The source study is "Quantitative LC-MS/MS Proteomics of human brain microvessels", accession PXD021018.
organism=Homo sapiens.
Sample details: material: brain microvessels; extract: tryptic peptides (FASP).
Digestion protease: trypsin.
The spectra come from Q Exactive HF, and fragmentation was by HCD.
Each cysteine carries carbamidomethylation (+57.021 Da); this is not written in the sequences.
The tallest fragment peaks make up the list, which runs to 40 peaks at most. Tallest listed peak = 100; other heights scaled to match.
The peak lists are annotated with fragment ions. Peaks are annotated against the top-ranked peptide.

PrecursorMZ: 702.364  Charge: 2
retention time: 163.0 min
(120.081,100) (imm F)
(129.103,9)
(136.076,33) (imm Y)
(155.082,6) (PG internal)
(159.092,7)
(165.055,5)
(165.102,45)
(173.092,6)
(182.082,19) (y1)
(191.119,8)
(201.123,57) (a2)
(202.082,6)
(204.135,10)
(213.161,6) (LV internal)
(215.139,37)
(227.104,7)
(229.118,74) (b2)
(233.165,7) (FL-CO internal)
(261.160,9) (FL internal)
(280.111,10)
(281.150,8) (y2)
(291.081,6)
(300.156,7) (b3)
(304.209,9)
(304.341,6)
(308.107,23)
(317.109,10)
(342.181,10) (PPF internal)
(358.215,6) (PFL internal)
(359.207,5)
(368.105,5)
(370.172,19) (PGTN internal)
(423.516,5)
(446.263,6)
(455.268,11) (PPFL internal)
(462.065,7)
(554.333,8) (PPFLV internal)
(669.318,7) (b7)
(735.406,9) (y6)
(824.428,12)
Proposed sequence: DLAPGTNPPFLVY
Confidence: more likely than not
Not ruled out: -
Precursor neutral mass: 1402.713 Da